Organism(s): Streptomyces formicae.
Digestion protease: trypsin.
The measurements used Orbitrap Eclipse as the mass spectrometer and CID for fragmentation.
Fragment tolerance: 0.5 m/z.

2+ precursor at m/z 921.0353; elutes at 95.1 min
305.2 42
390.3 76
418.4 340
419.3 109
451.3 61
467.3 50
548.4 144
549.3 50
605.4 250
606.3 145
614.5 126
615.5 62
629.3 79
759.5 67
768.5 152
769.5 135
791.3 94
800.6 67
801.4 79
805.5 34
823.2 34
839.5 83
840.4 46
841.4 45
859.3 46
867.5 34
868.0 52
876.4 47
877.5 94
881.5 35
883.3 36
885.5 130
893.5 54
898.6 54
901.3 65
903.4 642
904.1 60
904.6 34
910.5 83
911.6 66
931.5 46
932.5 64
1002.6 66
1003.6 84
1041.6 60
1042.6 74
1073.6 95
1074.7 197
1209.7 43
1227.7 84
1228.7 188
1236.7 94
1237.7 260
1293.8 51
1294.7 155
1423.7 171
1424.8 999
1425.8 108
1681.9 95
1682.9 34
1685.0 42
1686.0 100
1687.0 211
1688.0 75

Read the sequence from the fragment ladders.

From precursor m/z 921.0353 and charge 2+, the neutral mass comes to 1840.056 Da.

y-ion ladder, read starting at the C-terminus, from H2O plus a proton (19.018):
y1 451.3: +432.3 = K(+304.21)
y2 548.4: +97.1 = P
y3 605.4: +57.0 = G
y4 768.5: +163.1 = Y
y5 839.5: +71.0 = A
y6 910.5: +71.0 = A
y7 1041.6: +131.1 = M
y8 1227.7: +186.1 = W
y10 1423.7: +196.0 = a mass that would fit P + V
Remainder from the last y ion to MH+: 417.4 = L/I with the terminal +304.21

b-ion series, N-terminus onward, starting at 1.007 (a proton):
b1 418.4: +417.4 = L/I with the terminal +304.21
b3 614.5: +196.1 = a mass that would fit P + V
b4 800.6: +186.1 = W
b5 931.5: +130.9 = M
b6 1002.6: +71.1 = A
b7 1073.6: +71.0 = A
b8 1236.7: +163.1 = Y
b9 1293.8: +57.1 = G
Spacing between the final b ion and MH+ minus water: 529.3 = a mass that would fit K(+304.21) + P

That gives (tmtpro)-L[196.1 Da]WMAAYGPK(tmtpro); these steps do not settle the rest. I and L are not distinguished.

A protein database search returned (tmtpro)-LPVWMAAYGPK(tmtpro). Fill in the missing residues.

- PV: calculated 196.121, observed 196.1
Calculated mass 1840.057 Da; observed 1840.056 Da.

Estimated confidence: very high
Fragment annotation: 390.3 -> a1, 418.4 -> b1, 419.3 -> b1 iso1, 451.3 -> y1, 548.4 -> y2, 549.3 -> y2 iso1, 605.4 -> y3, 614.5 -> b3, 615.5 -> b3 iso1, 768.5 -> y4, 800.6 -> b4, 839.5 -> y5, 840.4 -> y5 iso1, 893.5 -> y6-NH3, 910.5 -> y6, 931.5 -> b5, 1002.6 -> b6, 1041.6 -> y7, 1073.6 -> b7, 1209.7 -> y8-H2O, 1227.7 -> y8, 1236.7 -> b8, 1293.8 -> b9, 1423.7 -> y10